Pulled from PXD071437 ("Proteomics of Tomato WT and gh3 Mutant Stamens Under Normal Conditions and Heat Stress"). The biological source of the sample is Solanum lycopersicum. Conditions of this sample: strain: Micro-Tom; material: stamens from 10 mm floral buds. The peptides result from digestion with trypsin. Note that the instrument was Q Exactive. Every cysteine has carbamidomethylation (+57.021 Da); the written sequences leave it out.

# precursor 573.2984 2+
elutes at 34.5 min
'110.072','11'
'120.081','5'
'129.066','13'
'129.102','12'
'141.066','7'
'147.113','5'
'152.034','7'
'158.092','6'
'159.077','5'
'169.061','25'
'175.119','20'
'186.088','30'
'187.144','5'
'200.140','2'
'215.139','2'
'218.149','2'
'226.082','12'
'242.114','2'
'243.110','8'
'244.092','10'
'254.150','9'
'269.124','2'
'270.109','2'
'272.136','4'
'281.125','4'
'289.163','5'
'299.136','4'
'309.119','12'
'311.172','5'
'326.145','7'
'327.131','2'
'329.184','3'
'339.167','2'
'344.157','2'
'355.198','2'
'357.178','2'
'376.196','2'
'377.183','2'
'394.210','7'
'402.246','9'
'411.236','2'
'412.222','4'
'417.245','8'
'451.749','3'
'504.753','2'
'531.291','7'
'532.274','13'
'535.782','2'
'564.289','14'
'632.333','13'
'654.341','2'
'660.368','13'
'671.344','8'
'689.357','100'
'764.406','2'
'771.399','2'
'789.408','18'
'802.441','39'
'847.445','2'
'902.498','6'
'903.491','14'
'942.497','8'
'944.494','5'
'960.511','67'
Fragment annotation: {"y1": 175.12, "y2": 289.16, "y3": 402.25, "y4": 531.29, "y5": 632.33, "y6": 689.36, "y7": 802.44, "y8": 903.49, "y9": 960.51, "b2": 186.09, "b3": 243.11, "b4": 344.16, "y2-NH3": 272.14, "y6-H2O": 671.34, "y9-H2O": 942.50, "y10-H2O^2": 535.78, "b2-NH3": 169.06, "b3-NH3": 226.08, "b4-H2O": 326.15, "b4-NH3": 327.13, "a2": 158.09, "p-H2O^2": 564.29, "int. GT-H2O": 141.07, "int. GT": 159.08, "int. TI-CO": 187.14, "int. TI": 215.14, "int. GTIG": 329.18, "int. EIN-H2O": 339.17, "int. EIN": 357.18}
Putative peptide: GQGTIGTEINR, secure
Modifications: none; Chemical formula: C46H80N16O18; Matched intensity: 67%; Cleavages seen: 9 of 10; Protein: Threonine dehydratase 2 biosynthetic, chloroplastic (TD2, P25306); Observed mass: 1144.582 Da; Residues whose order the peaks leave open: G1-Q2